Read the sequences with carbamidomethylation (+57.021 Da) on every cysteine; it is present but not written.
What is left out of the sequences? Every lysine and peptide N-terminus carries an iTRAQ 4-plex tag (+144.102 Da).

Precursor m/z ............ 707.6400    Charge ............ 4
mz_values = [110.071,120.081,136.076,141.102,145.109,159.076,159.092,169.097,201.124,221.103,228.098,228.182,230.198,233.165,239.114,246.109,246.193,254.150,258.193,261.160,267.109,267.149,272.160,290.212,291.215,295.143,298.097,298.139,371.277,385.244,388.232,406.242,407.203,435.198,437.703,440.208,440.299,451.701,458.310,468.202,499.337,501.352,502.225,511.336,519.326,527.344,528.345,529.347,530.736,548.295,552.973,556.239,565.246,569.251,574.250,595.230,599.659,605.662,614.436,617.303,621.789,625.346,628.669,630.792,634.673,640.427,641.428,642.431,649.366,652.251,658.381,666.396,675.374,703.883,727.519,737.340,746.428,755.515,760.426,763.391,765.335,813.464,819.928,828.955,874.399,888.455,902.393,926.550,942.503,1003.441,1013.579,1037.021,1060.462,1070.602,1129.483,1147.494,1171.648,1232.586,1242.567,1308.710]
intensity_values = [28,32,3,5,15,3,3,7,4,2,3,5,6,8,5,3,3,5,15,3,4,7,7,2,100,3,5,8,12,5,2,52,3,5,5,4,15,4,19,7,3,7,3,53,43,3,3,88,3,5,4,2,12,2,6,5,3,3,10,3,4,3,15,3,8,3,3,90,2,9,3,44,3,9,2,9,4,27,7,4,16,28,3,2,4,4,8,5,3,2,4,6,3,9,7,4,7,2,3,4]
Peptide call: LLSALLPAEHCGIHTGSLFFIDK
Confidence: 99%
Mods: only the fixed ones
Chemical formula: C125[13C]6H207N31[15N]2O34S
Calculated mass: 2826.5346 Da
Share of listed intensity explained: 83%
Bond coverage: 20 of 22
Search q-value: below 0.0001
Protein match: Serine (or cysteine) peptidase inhibitor, clade A (alpha-1 antiproteinase, antitrypsin), member 16 (Serpina16, D3Z660)
Observed mass: 2826.531 Da
Stretches of unproven order: P7-E9
Ion assignments: y1 291.215; y2 406.242; y3 519.326; y4 666.396; y5 813.464; y6 926.550; y7 1013.579; y8 1070.602; y9 1171.648; y10 1308.710; y13^2 819.928; y14^2 888.455; y17^2 1037.021; b1 258.193; b2 371.277; b3 458.310; b4 529.347; b5 642.431; b6 755.515; b11^2 675.374; b12^2 703.883; b13^2 760.426; b14^2 828.955; b14^3 552.973; b16^3 605.662; b17^3 634.673; y2-18 388.232; y4-17 649.366; b3-18 440.299; b4-18 511.336; b17-18^2 942.503; a1 230.198; a4 501.352; a5 614.436; a6 727.519; int. PA-28 141.102; int. SA 159.076; int. PA 169.097; int. LS 201.124; int. HT-18 221.103; int. TGS-18 228.098; int. LF-28 233.165; int. HT 239.114; int. TGS 246.109; int. LSA-18 254.150; int. LF 261.160; int. EH 267.109; int. FF-28 267.149; int. LSA 272.160; int. FF 295.143; int. HC 298.097; int. PAE 298.139; int. LSAL 385.244; int. PAEH 435.198; int. HCGI 468.202; int. PAEHC 595.230; int. PAEHCG 652.251; immonium H 110.071; immonium F 120.081; whole tag 145.109

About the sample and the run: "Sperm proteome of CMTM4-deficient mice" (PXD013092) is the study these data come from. Material from Mus musculus was analysed. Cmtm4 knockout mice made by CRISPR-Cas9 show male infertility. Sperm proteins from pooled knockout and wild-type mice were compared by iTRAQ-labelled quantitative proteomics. Digestion enzyme: trypsin. MS used: Q Exactive.